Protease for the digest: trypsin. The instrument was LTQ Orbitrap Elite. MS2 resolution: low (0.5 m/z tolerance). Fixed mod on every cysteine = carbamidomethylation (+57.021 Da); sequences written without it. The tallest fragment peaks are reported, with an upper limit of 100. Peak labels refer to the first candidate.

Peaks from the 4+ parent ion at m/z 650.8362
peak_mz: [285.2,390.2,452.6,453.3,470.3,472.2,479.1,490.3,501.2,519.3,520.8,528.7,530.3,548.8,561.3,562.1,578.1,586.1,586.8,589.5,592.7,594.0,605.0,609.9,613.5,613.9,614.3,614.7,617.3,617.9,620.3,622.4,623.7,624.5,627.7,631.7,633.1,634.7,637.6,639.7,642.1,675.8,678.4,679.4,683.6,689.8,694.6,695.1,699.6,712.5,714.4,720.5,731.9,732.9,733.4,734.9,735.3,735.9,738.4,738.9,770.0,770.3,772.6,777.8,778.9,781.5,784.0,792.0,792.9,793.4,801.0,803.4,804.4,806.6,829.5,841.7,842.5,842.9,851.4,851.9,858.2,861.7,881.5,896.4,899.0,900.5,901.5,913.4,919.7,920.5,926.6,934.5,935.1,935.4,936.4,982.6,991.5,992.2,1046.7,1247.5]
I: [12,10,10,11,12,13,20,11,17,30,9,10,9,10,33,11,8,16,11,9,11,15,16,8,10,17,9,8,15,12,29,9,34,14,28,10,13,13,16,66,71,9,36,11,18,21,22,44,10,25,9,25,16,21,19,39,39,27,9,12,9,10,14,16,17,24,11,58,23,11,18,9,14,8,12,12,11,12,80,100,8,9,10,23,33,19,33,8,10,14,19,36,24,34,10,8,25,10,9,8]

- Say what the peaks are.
  390.2 -> y(3), 519.3 -> y(4), 561.3 -> b(16)(3+), 620.3 -> y(5), 623.7 -> b(18)(3+) or y(11)(2+), 678.4 -> b(13)(2+), 694.6 -> y(13)(2+), 733.4 -> y(6), 734.9 -> b(14)(2+), 792.0 -> b(15)(2+), 804.4 -> y(7), 841.7 -> b(16)(2+), 899.0 -> b(17)(2+), 919.7 -> y(8), 934.5 -> b(18)(2+)

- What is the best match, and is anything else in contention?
  LVYEHTAKGDVAALNVDALTEDQK
ID confidence: almost certain, 99%